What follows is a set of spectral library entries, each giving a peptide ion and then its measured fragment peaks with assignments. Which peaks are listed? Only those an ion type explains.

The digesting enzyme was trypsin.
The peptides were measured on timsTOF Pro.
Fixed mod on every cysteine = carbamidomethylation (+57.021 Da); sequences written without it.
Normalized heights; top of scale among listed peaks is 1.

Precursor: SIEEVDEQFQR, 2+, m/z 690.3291
303.18 <0.11> y2 | 330.16 <0.09> b3 | 411.69 <0.07> y6^2 | 459.21 <0.10> b4 | 578.30 <0.21> y4
673.30 <0.06> b6 | 681.31 <0.08> p-H2O^2 | 707.35 <0.13> y5 | 802.35 <0.15> b7 | 804.37 <0.14> y6-H2O
822.37 <1.00> y6 | 921.44 <0.49> y7 | 1050.48 <0.11> y8 | 1179.53 <0.55> y9
Estimated confidence: 0.99